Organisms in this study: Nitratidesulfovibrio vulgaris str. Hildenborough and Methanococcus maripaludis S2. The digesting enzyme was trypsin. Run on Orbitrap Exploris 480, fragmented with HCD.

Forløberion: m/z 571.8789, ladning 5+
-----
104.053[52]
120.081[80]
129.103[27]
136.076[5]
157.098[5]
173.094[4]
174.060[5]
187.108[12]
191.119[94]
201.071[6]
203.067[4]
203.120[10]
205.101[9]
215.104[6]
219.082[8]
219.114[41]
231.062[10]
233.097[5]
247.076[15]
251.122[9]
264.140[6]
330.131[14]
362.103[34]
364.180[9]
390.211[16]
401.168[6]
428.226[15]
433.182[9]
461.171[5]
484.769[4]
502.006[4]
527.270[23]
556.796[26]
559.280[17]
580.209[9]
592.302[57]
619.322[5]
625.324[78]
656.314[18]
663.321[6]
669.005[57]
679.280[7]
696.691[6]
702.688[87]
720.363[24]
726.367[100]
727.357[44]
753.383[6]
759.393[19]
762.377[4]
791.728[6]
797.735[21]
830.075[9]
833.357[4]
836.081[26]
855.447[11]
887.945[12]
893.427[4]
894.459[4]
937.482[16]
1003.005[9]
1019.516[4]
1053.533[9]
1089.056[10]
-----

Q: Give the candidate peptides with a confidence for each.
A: {"AFMDDVATMVVERYDGSLKAEHGTGR": "99%"}

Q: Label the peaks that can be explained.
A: 726.37 (y20+++), 191.12 (a2+), 702.69 (y19+++), 120.08 (F immonium), 625.32 (y17+++), 592.30 (y16+++), 669.01 (y18+++), 104.05 (M immonium), 727.36 (y7+), 219.11 (b2+), 362.10 (internal-MDD), 556.80 (y11++), 836.08 (y23+++), 527.27 (y5+), 797.74 (y22+++), 759.39 (y21+++), 656.31 (y6+), 559.28 (y15+++), 390.21 (y4+), 937.48 (y17++), 247.08 (internal-MD), 428.23 (y8++), 330.13 (internal-DDV), 187.11 (internal-DV-CO), 887.95 (y16++), 855.45 (y8+), 231.06 (internal-DD), 1089.06 (y20++), 580.21 (b5+), 364.18 (y7++), 1003.01 (y18++), 1053.53 (y19++), 205.10 (internal-TM-CO), 219.08 (internal-MD-CO), 679.28 (b6+), 401.17 (internal-DDVA), 215.10 (internal-DV), 264.14 (y5++), 136.08 (Y immonium), 233.10 (internal-TM), 461.17 (internal-MDDV), 173.09 (internal-AT), 484.77 (y9++), 833.36 (b8-H2O+), 203.07 (internal-DD-CO)

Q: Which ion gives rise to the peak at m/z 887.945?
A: The ion y16++ gives the peak at m/z 887.945; it corresponds to the last 16 residues (VERYDGSLKAEHGTGR), charge 2+.

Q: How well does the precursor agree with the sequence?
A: The theoretical m/z is 571.8748, which gives an error of +7.1 ppm.